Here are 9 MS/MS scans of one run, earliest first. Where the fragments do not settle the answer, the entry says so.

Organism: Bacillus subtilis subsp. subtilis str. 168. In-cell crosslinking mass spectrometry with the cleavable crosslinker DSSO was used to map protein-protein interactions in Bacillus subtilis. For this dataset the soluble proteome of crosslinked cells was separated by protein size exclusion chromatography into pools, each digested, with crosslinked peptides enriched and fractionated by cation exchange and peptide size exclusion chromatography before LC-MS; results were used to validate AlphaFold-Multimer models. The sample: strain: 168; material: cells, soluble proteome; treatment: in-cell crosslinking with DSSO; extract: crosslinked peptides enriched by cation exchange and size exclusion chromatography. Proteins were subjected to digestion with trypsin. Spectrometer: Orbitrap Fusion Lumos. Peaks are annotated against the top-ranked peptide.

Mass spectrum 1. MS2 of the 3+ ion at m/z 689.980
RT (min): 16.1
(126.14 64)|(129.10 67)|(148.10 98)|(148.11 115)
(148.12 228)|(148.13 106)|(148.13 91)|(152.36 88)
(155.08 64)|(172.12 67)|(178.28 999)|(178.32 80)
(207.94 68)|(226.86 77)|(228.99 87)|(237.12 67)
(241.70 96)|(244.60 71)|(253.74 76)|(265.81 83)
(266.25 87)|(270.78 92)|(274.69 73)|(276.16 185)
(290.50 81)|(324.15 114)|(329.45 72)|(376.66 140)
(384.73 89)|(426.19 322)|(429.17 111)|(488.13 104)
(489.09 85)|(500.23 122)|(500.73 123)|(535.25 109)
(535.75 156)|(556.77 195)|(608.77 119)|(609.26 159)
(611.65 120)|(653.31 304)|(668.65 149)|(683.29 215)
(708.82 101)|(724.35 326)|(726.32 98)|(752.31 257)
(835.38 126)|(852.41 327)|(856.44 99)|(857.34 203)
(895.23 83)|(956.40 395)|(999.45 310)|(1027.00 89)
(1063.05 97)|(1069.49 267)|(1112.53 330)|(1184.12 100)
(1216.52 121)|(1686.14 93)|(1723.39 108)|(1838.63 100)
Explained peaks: 276.16 is y(2), 653.31 is y(5), 724.35 is y(6), 852.41 is y(7), 999.45 is y(8), 500.23 is y(8)++, 1112.53 is y(9), 556.77 is y(9)++, 324.15 is b(2), 683.29 is b(6), 857.34 is b(7), 429.17 is b(7)++, 956.40 is b(8), 1069.49 is b(9), 535.25 is b(9)++, 1216.52 is b(10), 608.77 is b(10)++, 129.10 is y(1)-H2O, 835.38 is y(7)-NH3, 668.65 is prec-CH4SO+++, 500.73 is y(8)++ 13C, 609.26 is b(10)++ 13C
Putative IDs:
- HWSSQGC[+71.0371]VLM[+15.9949]QAYDVEK (highly likely, 90%)
Protein: Glycine--tRNA ligase alpha subunit (glyQ, P54380); Neutral mass: 2066.918 Da

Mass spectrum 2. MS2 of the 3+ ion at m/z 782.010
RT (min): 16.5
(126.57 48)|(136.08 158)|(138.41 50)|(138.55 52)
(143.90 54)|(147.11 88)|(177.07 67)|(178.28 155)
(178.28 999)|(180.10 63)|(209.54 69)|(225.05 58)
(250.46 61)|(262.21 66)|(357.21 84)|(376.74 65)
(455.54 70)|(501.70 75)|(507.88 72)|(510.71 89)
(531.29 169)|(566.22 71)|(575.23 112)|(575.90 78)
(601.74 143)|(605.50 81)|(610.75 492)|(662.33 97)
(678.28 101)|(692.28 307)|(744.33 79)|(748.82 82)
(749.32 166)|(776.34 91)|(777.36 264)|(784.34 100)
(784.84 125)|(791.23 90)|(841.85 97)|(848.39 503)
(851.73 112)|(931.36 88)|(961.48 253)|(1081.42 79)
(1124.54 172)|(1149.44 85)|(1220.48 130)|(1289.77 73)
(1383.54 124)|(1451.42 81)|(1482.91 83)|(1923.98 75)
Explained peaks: 147.11 is y(1), 531.29 is y(4), 662.33 is y(5), 777.36 is y(6), 848.39 is y(7), 961.48 is y(8), 1124.54 is y(9), 510.71 is b(9)++, 1149.44 is b(10), 575.23 is b(10)++, 1220.48 is b(11), 610.75 is b(11)++, 1383.54 is b(12), 692.28 is b(12)++, 748.82 is b(13)++, 784.34 is b(14)++, 841.85 is b(15)++, 931.36 is b(8)-H2O, 501.70 is b(9)-H2O++, 566.22 is b(10)-H2O++, 601.74 is b(11)-H2O++, 776.34 is prec-NH3+++, 136.08 is imm(Y), 784.84 is b(14)++ 13C
Putative IDs:
- EGNM[Oxidation]SREEAEAYLADMQQQK (highly likely, 90%)
Mods: oxidation on M4; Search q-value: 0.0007; Protein: Sulfite reductase [NADPH] flavoprotein alpha-component (cysJ, O32214); Neutral mass: 2343.008 Da

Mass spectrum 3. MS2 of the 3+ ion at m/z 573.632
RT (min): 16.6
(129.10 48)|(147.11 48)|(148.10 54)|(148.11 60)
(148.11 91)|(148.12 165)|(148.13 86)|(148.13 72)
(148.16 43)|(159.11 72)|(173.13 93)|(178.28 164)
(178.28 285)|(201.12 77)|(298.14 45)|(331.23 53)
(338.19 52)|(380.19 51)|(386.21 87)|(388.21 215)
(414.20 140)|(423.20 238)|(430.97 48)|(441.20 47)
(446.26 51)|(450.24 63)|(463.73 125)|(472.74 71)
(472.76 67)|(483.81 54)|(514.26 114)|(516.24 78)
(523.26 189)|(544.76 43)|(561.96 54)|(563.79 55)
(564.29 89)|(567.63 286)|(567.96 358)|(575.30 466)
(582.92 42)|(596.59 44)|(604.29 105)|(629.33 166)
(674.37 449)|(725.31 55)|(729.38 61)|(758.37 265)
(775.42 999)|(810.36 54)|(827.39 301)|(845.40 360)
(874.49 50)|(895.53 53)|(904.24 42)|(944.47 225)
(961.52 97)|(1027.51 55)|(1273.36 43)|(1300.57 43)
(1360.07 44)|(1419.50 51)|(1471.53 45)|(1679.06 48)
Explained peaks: 147.11 is y(1), 331.23 is y(3), 446.26 is y(4), 575.30 is y(5), 674.37 is y(6), 775.42 is y(7), 388.21 is y(7)++, 874.49 is y(8), 961.52 is y(9), 516.24 is b(4), 629.33 is b(5), 758.37 is b(6), 845.40 is b(7), 423.20 is b(7)++, 944.47 is b(8), 472.74 is b(8)++, 523.26 is b(9)++, 129.10 is y(1)-H2O, 827.39 is b(7)-H2O, 414.20 is b(7)-H2O++, 463.73 is b(8)-H2O++, 1027.51 is b(9)-H2O, 514.26 is b(9)-H2O++, 563.79 is b(10)-H2O++, 567.63 is prec-H2O+++, 173.13 is internal VT-CO, 201.12 is internal VT, 567.96 is prec-H2O+++ 13C
Putative IDs:
- TREELESVTVEDALK (almost certain, 99%)
Mods: none; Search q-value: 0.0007; Protein: 1-deoxy-D-xylulose 5-phosphate reductoisomerase (dxr, O31753); Neutral mass: 1717.874 Da

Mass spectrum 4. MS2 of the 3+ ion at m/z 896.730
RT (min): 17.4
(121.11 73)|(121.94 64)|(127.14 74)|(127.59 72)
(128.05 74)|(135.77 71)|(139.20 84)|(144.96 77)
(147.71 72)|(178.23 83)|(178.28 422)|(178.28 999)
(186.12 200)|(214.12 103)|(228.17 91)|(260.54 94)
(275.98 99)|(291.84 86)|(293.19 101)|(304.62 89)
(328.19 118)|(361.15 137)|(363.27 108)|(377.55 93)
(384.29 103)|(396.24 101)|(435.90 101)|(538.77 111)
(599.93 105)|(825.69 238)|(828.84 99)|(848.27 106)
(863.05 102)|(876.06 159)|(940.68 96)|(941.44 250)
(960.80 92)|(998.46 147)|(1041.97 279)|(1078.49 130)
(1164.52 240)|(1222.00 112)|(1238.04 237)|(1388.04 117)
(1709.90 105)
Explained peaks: 1164.52 is y(9), 941.44 is y(15)++, 998.46 is y(16)++, 1041.97 is y(17)++, 1238.04 is y(20)++, 825.69 is y(20)+++, 214.12 is b(2), 361.15 is b(3), 186.12 is a(2)
Putative IDs:
- NVM[+15.9949]C[+71.0371]ASNPYQSEIHSEVYEWSK (highly likely, 90%)
Protein: Sulfite reductase [NADPH] hemoprotein beta-component (cysI, O32213); Neutral mass: 2687.168 Da

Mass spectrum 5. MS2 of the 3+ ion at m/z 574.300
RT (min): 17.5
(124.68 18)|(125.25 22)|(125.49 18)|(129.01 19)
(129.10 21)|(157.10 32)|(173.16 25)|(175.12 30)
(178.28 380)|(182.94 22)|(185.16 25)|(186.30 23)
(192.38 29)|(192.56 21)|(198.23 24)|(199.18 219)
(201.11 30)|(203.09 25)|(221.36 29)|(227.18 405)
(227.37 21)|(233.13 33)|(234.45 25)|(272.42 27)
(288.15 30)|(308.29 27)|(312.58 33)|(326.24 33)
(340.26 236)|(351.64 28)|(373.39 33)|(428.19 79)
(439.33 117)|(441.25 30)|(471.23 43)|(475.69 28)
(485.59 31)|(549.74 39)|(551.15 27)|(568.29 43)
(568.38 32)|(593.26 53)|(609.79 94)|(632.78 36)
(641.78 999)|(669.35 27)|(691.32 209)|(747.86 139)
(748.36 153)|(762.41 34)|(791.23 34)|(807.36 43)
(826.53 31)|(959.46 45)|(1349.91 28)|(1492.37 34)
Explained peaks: 175.12 is y(1), 807.36 is y(7), 549.74 is y(10)++, 593.26 is y(11)++, 641.78 is y(12)++, 691.32 is y(13)++, 747.86 is y(14)++, 227.18 is b(2), 340.26 is b(3), 439.33 is b(4), 609.79 is y(12)-CH4SO++, 632.78 is y(12)-H2O++, 199.18 is a(2), 326.24 is internal LIV, 748.36 is y(14)++ 13C
Putative IDs:
- LLIVPSSGFGM[Oxidation]SGHFR (highly likely, 90%)
Mods: oxidation on M11; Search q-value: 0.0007; Protein: Putative aspartate aminotransferase YhdR (yhdR, O07587); Neutral mass: 1719.878 Da

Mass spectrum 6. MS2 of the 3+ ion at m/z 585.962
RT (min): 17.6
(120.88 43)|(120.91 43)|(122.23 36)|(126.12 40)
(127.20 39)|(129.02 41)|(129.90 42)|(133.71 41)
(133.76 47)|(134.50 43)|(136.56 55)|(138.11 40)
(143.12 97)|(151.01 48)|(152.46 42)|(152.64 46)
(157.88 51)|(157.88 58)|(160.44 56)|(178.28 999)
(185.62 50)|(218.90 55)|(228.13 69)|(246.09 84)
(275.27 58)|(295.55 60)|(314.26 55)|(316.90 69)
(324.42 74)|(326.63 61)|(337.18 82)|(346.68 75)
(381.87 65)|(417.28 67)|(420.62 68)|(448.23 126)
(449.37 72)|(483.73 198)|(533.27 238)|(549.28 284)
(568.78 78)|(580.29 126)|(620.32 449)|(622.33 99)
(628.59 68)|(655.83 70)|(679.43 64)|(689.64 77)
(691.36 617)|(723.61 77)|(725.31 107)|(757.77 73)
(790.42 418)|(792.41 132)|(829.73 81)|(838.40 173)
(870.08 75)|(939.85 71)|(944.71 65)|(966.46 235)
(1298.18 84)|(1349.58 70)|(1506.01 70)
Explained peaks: 448.23 is y(3), 549.28 is y(4), 620.32 is y(5), 691.36 is y(6), 790.42 is y(7), 622.33 is y(11)++, 725.31 is b(6), 838.40 is b(7), 966.46 is b(8), 483.73 is b(8)++, 533.27 is b(9)++, 568.78 is b(10)++, 337.18 is y(6)-H2O++, 228.13 is internal QV
Putative IDs:
- IMHMPDLQVAATC[+71.0371]VR (highly likely, 90%)
Protein: Aspartate-semialdehyde dehydrogenase (asd, Q04797); Neutral mass: 1754.864 Da

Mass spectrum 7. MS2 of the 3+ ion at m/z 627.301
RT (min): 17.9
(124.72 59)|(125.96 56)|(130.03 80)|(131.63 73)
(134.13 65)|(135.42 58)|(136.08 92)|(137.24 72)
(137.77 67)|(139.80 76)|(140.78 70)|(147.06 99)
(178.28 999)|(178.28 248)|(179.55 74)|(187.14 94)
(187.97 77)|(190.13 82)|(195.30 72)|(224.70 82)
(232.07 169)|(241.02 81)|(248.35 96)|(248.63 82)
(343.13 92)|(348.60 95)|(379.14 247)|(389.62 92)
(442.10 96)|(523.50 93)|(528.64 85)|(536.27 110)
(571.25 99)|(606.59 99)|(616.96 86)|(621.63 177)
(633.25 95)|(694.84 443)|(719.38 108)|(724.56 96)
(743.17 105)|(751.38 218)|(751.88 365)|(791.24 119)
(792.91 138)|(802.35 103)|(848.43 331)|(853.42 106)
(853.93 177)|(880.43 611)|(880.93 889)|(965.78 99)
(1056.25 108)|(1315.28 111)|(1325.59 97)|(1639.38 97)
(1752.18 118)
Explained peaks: 536.27 is y(8)++, 694.84 is y(11)++, 751.38 is y(12)++, 853.42 is y(14)++, 232.07 is b(2), 379.14 is b(3), 719.38 is y(12)-CH4SO++, 147.06 is a(1), 621.63 is prec-NH3+++, 751.88 is y(12)++ 13C, 853.93 is y(14)++ 13C
Putative IDs:
- C[+71.0371]GFLGM[+15.9949]LHM[+15.9949]EIIQER (highly likely, 90%)
Protein: Elongation factor 4 (lepA, P37949); Neutral mass: 1878.881 Da

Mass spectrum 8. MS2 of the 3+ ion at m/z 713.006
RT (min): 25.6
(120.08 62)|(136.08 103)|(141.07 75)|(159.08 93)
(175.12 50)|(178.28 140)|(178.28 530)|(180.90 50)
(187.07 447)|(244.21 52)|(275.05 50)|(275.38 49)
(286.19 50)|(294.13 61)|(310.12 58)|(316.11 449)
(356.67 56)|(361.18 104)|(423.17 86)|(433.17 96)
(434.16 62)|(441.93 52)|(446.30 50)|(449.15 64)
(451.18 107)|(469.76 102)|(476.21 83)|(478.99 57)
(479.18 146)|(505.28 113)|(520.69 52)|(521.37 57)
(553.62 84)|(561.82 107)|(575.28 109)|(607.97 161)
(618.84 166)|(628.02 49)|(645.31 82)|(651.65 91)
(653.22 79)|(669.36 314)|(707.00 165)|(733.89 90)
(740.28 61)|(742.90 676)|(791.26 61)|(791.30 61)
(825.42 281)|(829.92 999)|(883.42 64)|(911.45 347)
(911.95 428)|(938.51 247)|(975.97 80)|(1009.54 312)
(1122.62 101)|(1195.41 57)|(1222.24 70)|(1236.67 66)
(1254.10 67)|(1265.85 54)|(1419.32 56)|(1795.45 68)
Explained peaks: 175.12 is y(1), 361.18 is y(3), 476.21 is y(4), 575.28 is y(5), 356.67 is y(6)++, 825.42 is y(7), 938.51 is y(8), 469.76 is y(8)++, 1009.54 is y(9), 505.28 is y(9)++, 1122.62 is y(10), 561.82 is y(10)++, 1236.67 is y(11), 618.84 is y(11)++, 669.36 is y(12)++, 742.90 is y(13)++, 829.92 is y(14)++, 911.45 is y(15)++, 607.97 is y(15)+++, 975.97 is y(16)++, 187.07 is b(2), 316.11 is b(3), 479.18 is b(4), 653.22 is b(5), 733.89 is y(13)-H2O++, 159.08 is a(2), 451.18 is a(4), 707.00 is prec-H2O+++, 423.17 is internal C[+71.0371]FT, 120.08 is imm(F), 136.08 is imm(Y), 911.95 is y(15)++ 13C
Putative IDs:
- ADEYC[+71.0371]FTNLALIHVDGER (highly likely, 90%)
Protein: Uncharacterized protein YvbH (yvbH, O32245); Neutral mass: 2135.996 Da

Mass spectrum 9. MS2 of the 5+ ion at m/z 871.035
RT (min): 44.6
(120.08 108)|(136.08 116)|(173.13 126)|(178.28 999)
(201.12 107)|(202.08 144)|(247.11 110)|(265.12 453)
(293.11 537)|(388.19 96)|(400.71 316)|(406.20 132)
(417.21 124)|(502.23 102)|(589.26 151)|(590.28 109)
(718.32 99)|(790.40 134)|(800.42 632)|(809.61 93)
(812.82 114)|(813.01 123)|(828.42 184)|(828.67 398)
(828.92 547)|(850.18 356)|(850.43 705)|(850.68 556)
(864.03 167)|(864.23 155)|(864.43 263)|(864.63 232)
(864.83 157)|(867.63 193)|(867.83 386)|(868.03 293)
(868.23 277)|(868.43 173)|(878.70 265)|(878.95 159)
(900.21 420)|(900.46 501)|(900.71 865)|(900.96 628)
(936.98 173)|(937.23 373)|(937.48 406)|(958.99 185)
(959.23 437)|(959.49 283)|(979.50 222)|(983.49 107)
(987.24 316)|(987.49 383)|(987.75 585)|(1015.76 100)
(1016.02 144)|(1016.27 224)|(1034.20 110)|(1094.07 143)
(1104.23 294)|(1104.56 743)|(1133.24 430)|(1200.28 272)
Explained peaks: 590.28 is y(5), 800.42 is y(7), 400.71 is y(7)++, 979.50 is y(17)++, 1094.07 is y(19)++, 1104.23 is y(29)+++, 1133.24 is y(30)+++, 293.11 is b(2), 406.20 is b(3), 388.19 is b(3)-H2O, 502.23 is b(4)-H2O, 589.26 is b(5)-H2O, 265.12 is a(2), 867.63 is prec-NH3^5, 120.08 is imm(F), 136.08 is imm(Y), 867.83 is prec-NH3^5 13C, 868.03 is prec-NH3^5 13C2, 868.23 is prec-NH3^5 13C3, 1104.56 is y(29)+++ 13C
Putative IDs:
- EYINSFSLSPDEQHFIASVTKPDRPSELYSIPLGQEEK (about even, 60%)
Neutral mass: 4350.139 Da